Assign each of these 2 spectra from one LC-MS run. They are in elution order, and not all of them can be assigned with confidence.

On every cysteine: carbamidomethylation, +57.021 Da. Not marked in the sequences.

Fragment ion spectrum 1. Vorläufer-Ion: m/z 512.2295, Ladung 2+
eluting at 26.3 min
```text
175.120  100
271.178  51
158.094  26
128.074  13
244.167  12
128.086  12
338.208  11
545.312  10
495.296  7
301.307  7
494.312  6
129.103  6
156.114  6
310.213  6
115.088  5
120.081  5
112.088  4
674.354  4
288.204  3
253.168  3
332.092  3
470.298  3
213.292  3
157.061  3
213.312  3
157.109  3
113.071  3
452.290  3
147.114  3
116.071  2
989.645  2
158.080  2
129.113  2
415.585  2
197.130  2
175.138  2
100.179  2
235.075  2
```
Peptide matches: no reliable match

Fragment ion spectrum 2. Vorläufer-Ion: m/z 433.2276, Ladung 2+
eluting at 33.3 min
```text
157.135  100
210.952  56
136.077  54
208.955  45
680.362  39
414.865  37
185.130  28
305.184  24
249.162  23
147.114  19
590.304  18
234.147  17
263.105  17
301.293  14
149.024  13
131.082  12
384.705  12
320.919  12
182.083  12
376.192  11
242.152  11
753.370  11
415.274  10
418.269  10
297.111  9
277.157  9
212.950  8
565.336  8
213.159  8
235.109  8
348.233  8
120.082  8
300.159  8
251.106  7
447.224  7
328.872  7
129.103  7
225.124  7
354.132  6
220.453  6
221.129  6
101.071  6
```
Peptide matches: unidentified
Seems to contain ions of: ALDFIASK, charge 2, m/z 432.75; its peaks: y1+ 147.114, b2+ 185.130, y3+ 305.184, y4+ 418.269, b4+ 447.224, y5+ 565.336, y6+ 680.362

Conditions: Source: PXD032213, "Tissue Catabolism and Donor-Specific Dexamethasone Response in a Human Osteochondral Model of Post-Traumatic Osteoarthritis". Sample origin: Homo sapiens. Recorded for this sample: material: explant culture medium; clinical group: normal (Collins grade 0-1); treatment: mechanical injury + TNF-alpha/IL-6/sIL-6R; dose: 60% strain impact; 25 ng/mL TNF-alpha + 50 ng/mL IL-6 + 250 ng/mL sIL-6R; time: pooled medium days 3-21; medium: low-glucose phenol red-free DMEM. The proteins had been digested by trypsin. MS instrument: Q Exactive HF-X | fragmentation: HCD.